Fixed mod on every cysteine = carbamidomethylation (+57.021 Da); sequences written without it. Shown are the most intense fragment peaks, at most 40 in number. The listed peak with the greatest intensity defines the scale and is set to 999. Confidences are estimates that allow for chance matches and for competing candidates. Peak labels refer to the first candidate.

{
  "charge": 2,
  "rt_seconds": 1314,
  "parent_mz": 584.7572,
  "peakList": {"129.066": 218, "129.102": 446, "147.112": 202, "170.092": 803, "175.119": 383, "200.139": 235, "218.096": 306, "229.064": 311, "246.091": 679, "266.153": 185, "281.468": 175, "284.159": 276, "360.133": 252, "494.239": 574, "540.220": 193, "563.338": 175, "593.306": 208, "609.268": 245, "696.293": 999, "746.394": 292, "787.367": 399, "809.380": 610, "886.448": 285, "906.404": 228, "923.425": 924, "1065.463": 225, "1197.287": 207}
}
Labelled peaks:
mz,ion
175.119,y1 +R
494.239,y4 +STM
609.268,y5 +D
696.293,y6 +S
809.380,y7 +I
923.425,y8 +N
246.091,b2 +NM
360.133,b3 +N
906.404,y8-NH3
229.064,b2-NH3
218.096,a2
Top candidate: NMNISDSTMR, almost certain
Modifications: none
Chemical formula: C44H77N15O18S2
Theoretical neutral mass: 1167.5012 Da
Precursor error: -1.2 ppm
Matched intensity: 55%
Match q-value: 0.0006
Neutral mass: 1167.500 Da
Order not fixed by the main ion series: N1-M2, S7-M9

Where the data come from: The study asks how the CCCH zinc finger protein MD3 controls male gametocyte development in Plasmodium falciparum. Proximity labelling (BioID) of MD3 in gametocytes, followed by mass spectrometry of the biotinylated proteins, was used to map its interaction network. BioID proximity labelling in gametocytes, streptavidin enrichment of biotinylated proteins, then LC-MS/MS proteomics. Recorded for this sample: organism: Plasmodium falciparum. The proteins had been digested by trypsin. For these spectra the fragmentation method was HCD.